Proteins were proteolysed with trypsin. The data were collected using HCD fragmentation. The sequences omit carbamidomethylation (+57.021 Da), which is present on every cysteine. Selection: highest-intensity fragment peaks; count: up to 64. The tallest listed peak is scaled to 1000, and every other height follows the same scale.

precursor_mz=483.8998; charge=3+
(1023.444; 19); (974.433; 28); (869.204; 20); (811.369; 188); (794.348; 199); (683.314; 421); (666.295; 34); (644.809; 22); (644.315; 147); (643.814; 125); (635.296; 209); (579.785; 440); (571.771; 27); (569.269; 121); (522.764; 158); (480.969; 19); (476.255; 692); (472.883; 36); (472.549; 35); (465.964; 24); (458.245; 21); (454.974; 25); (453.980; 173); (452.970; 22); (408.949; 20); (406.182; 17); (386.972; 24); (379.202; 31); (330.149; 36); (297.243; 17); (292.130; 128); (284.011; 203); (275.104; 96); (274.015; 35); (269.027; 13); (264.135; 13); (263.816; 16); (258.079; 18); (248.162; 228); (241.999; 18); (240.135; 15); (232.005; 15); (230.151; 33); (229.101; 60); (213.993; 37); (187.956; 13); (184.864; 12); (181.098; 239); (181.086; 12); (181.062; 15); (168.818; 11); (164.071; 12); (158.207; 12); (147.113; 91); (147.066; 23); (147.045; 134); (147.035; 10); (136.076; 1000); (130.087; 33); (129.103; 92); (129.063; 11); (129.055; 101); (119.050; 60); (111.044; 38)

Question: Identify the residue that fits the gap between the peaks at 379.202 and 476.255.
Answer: Spacing 97.053 -> proline (P), residue mass 97.053.

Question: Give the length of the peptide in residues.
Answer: It has 12 residues.

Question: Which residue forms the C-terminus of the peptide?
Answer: K, that is, lysine.

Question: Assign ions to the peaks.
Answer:
y1-H2O 129.103
y1-NH3 130.087
imm. Y 136.076
y1 147.113
y3-H2O++ 181.098
int. PM 229.101
y2-H2O 230.151
y2 248.162
a2 264.135
b2-NH3 275.104
b2 292.130
int. PMT 330.149
y3 379.202
y4-H2O 458.245
y4 476.255
y9++ 522.764
int. PREAD 569.269
y10++ 579.785
y11-NH3++ 635.296
y11++ 643.814
y6-H2O 644.315
b8 974.433

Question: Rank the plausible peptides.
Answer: YQNPREADPMTK
Posterior probability: 0.99
Alternative assignments: none

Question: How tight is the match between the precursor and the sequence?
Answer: Expected m/z 483.8979; deviation +4.0 ppm.